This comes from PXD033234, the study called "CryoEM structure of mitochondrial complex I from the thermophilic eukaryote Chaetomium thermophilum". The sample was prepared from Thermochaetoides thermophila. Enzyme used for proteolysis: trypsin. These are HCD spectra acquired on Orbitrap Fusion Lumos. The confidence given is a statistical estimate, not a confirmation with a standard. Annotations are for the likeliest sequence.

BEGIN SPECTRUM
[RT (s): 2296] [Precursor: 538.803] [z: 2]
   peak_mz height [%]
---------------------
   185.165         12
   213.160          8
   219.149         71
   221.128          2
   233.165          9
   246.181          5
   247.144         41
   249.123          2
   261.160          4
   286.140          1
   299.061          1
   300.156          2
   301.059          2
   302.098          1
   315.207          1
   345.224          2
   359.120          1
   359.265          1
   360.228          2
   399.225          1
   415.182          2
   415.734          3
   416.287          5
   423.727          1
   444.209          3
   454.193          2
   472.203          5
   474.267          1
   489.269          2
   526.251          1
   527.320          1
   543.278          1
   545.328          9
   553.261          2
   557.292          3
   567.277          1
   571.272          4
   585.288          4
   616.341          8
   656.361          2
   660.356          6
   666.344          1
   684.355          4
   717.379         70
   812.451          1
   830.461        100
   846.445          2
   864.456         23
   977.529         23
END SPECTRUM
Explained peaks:
246.181 → y2 +VK
359.265 → y3 +L
416.287 → y4 +G
545.328 → y5 +E
660.356 → y6 +D
717.379 → y7 +G
830.461 → y8 +L
415.734 → y8 2+
977.529 → y9 +F
489.269 → y9 2+
247.144 → b2 +VF
360.228 → b3 +L
527.320 → y5-H2O
812.451 → y8-H2O
219.149 → a2
185.165 → int(LV-CO)
213.160 → int(LV)
233.165 → int(FL-CO)
261.160 → int(FL)
286.140 → int(LGD)
300.156 → int(EGL)
302.098 → int(GDE)
359.120 → int(GDEG)
399.225 → int(EGLV)
415.182 → int(LGDE)
Putative peptide: VFLGDEGLVK (confident)
Mods: none; Molecular formula: C50H81N11O15; Theoretical neutral mass: 1075.5914 Da; Explained intensity: 83%; Organism: Chaetomium thermophilum